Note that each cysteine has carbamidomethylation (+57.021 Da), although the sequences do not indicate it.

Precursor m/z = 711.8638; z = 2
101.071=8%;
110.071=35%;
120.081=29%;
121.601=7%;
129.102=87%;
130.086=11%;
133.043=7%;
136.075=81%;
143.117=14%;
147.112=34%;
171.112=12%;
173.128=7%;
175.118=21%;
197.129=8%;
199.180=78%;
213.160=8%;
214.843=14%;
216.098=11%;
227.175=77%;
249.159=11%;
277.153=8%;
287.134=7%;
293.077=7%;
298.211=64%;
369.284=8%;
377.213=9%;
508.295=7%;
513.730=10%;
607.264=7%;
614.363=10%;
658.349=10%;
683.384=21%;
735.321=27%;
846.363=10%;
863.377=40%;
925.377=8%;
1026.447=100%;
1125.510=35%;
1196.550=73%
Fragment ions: y1 +R = 175.12 | y3 +TT = 377.21 | y5 +DD = 607.26 | y6 +Q = 735.32 | y7 +Q = 863.38 | y8 +Y = 1026.45 | y8^2 = 513.73 | y9 +V = 1125.51 | y10 +A = 1196.55 | b2 +LI = 227.18 | b3 +A = 298.21 | y7-NH3 = 846.36 | a2 = 199.18 | internal AV-CO = 143.12 | internal AV = 171.11 | Q immonium = 101.07 | Y immonium = 136.08
Assignment: LIAVYQQDDTTR
Conf.: 0.99
Modifications: none; Elemental formula: C61H99N17O22; Mass error: -1.4 ppm; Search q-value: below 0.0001; Neutral mass: 1421.713 Da; Order not fixed by the main ion series: none

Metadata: The sample is from Nasonia vitripennis. Protease used: trypsin. The instrument in this experiment was Q Exactive HF.